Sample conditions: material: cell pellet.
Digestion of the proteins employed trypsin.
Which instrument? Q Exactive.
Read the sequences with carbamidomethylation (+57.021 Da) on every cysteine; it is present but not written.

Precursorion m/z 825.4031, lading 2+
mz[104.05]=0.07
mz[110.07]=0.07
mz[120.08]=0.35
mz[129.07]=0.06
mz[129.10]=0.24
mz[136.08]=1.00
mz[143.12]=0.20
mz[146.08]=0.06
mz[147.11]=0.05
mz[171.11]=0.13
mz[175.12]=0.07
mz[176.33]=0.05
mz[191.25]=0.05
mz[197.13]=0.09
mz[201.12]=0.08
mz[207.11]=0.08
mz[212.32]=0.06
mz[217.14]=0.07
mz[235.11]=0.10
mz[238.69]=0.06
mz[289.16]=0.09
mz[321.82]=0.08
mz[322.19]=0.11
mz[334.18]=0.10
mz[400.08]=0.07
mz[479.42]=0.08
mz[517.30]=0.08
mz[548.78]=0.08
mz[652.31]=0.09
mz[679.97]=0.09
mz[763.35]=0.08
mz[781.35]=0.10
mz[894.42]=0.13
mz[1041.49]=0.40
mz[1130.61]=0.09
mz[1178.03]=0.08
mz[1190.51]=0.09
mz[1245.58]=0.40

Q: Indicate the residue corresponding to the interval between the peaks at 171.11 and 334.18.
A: The observed gap, 163.07, agrees with the residue mass of tyrosine (Y), 163.06.

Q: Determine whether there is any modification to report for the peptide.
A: Modifications to report: none.

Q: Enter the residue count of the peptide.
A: Peptide length = 14 residues.

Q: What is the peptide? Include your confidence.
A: AVYAGFFIESNEFR
Confidence: firm

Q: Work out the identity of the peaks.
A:
  120.08 Imm-F
  129.07 int. AG
  136.08 Imm-Y
  143.12 a2
  171.11 b2
  175.12 y1
  207.11 int. YA-CO
  235.11 int. YA
  322.19 y2
  334.18 b3
  652.31 y5
  763.35 y6-H2O
  781.35 y6
  894.42 y7
  1041.49 y8
  1245.58 y10

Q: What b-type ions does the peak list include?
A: b2 and b3.

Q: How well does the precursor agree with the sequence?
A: Calculated m/z 825.4016 implies an error of +1.9 ppm.

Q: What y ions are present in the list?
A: y1, y2, y5, y6, y7, y8 and y10.